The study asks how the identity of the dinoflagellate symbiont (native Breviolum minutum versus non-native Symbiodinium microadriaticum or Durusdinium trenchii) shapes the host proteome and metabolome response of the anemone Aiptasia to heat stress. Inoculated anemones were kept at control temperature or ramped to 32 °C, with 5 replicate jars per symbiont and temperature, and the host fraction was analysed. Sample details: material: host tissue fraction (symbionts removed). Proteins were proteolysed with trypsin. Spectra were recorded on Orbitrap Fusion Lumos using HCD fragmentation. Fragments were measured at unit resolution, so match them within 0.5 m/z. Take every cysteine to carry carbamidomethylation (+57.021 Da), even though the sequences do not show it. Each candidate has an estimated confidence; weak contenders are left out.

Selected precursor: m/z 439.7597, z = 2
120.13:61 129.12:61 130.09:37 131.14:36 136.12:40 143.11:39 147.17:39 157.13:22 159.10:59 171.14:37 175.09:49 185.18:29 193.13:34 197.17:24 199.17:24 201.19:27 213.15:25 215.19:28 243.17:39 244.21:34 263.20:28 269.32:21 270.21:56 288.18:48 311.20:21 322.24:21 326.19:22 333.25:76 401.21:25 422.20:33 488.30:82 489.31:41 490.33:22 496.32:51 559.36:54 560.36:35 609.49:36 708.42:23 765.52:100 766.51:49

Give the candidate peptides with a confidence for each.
{"IGVLYWK": "confident"}

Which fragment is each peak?
- 129.12: y1-H2O
- 136.12: imm Y
- 143.11: a2
- 147.17: y1
- 159.10: imm W
- 171.14: b2
- 270.21: b3
- 333.25: y2
- 496.32: y3
- 609.49: y4
- 708.42: y5
- 765.52: y6
- 766.51: y6 M+1

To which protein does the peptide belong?
Acireductone dioxygenase (A0A913WX90), residues 34 to 40.

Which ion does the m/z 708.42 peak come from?
The identity of the m/z 708.42 peak is y5: the last 5 residues (VLYWK), charge 1+.

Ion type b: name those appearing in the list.
b2 and b3.

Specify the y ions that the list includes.
y1, y2, y3, y4, y5 and y6.